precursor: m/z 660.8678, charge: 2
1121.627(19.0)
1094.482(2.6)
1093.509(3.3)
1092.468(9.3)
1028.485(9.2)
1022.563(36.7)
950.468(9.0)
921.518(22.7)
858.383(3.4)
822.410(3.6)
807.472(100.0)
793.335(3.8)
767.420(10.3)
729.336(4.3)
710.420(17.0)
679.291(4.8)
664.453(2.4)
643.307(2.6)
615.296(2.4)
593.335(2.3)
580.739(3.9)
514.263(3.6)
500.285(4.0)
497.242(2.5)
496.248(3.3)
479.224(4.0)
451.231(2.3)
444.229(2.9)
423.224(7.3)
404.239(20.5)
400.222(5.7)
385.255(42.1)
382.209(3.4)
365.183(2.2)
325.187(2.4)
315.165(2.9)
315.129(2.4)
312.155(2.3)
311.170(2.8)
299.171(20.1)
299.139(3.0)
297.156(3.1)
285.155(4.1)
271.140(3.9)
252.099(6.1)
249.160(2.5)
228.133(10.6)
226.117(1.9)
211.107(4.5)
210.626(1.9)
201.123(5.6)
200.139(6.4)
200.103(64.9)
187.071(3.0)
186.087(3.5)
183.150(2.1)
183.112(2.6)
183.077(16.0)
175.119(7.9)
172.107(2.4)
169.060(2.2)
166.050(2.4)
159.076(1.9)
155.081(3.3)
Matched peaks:
175.12  y1
385.26  y3
500.29  y4
710.42  y6
807.47  y7
404.24  y7++
921.52  y8
1022.56  y9
1121.63  y10
200.10  b2
299.17  b3
400.22  b4
514.26  b5
183.08  b2-NH3
382.21  b4-H2O
496.25  b5-H2O
497.24  b5-NH3
172.11  a2
183.11  int VT-H2O
200.14  int QV-CO
201.12  int VT
228.13  int QV
297.16  int VTN-H2O
315.17  int VTN
423.22  int PPID
Call: AQVTNPPIDPIR - 99%
Modified residues: none
Precursor error: +1.0 ppm
Cleavages seen: 8 of 11
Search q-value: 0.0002
Species: Aquifex aeolicus
Precursor neutral mass: 1319.721 Da
Specificity: one end was not made by the enzyme

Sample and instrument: The sample under study is from Aquifex aeolicus. Sample details: strain: VF5; material: cells; medium: SME mineral medium with thiosulfate under H2/CO2; time: late exponential phase; extract: total protein extract (5% SDS), S-Trap digestion. Digested with trypsin. Fragment spectra were generated by HCD and measured on Q Exactive.